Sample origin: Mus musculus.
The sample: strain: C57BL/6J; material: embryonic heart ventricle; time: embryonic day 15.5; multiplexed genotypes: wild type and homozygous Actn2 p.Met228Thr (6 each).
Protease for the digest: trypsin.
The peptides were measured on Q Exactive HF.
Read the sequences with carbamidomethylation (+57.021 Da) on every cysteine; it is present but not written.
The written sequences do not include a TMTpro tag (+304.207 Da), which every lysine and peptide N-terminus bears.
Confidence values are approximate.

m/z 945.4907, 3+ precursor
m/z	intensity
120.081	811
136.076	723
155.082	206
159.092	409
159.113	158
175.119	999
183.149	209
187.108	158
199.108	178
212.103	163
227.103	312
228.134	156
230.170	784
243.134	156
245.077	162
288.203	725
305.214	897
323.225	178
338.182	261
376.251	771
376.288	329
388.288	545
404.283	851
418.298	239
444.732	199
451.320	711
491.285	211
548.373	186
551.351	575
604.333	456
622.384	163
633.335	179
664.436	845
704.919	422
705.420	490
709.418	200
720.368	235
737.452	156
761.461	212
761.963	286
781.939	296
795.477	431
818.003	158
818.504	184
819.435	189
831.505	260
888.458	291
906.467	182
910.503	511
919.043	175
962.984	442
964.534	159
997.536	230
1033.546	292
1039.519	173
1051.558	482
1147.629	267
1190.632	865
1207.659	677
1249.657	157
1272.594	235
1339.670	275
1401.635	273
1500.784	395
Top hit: APCSVSVLDTPGPPINFVFEDIR, 0.90
Molecular formula: C122[13C]7H201N29[15N]2O38S | Monoisotopic mass: 2833.4645 Da | Mass error: -5.0 ppm | Protein: Titin (Ttn, A2ASS6) | Taxon: Mus musculus | Order not fixed by the main ion series: P2-C3, V7-T10, P11-P13, P14-I15, N16-D21
Peak identities:
y1+: 175.119
cleaved tag: 305.214
imm(F): 120.081
b1+: 376.251
y2+: 288.203
y13+: 1500.784
b6-H2O+: 888.458
b4+: 720.368
b5+: 819.435
b6+: 906.467
b3+: 633.335
y8+: 1039.519
y10+: 1249.657